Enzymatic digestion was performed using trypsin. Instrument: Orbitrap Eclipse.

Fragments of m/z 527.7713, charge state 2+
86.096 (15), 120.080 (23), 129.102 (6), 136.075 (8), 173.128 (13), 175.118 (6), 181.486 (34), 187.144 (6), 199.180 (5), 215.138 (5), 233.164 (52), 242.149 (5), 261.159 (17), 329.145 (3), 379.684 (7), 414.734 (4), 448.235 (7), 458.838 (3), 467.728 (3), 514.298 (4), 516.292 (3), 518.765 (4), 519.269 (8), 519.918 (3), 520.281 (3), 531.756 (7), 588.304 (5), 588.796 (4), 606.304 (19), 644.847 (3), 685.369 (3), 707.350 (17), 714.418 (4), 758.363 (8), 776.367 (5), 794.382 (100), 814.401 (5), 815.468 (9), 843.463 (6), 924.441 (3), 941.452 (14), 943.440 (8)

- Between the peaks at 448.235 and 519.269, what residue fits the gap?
  The gap comes to 71.034. The residue that fits is alanine (A), residue mass 71.037.

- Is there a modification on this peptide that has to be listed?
  Yes, modified as follows: carbamidomethylation on C8.

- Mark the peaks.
  175.12: y1, 448.24: y3, 519.27: y4, 606.30: y5, 707.35: y6, 794.38: y7, 941.45: y8, 261.16: b2, 776.37: y7-H2O, 233.16: a2, 518.77: precursor-H2O²⁺, 86.10: Imm-L/I, 120.08: Imm-F

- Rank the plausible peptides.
  * LFSTSAIC(cam)R, probability 0.99

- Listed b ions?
  b2.